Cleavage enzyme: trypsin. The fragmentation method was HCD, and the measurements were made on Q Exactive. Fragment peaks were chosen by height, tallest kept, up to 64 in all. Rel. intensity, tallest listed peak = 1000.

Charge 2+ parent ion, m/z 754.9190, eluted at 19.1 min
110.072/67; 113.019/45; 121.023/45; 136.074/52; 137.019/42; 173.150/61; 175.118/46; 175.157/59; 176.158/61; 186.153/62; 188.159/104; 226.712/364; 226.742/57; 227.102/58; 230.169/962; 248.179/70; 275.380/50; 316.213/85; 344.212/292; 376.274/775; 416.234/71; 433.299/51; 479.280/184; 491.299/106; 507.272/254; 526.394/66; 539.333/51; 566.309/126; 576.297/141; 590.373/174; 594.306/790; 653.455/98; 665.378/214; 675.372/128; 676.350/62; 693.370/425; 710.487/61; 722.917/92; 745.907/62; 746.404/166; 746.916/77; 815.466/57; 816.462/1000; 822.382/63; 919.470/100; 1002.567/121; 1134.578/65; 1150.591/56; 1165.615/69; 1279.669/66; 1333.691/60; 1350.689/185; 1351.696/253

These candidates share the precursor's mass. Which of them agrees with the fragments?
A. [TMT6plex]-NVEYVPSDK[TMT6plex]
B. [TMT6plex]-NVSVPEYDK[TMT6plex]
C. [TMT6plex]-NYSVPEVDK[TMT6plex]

Choice C ([TMT6plex]-NYSVPEVDK[TMT6plex]).

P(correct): 99%
What each peak is:
immonium Y: 136.074
internal PE: 227.102
whole tag: 230.169
a1+: 316.213
b1+: 344.212
y1+: 376.274
a2+: 479.280
y2+: 491.299
b2+: 507.272
a3+: 566.309
b3-H2O+: 576.297
y3+: 590.373
b3+: 594.306
a4+: 665.378
b4-H2O+: 675.372
b4-NH3+: 676.350
b4+: 693.370
prec-H2O++: 745.907
prec-NH3++: 746.404
prec-NH3++ 13C: 746.916
y5+: 816.462
b6+: 919.470
y7+: 1002.567
y8+: 1165.615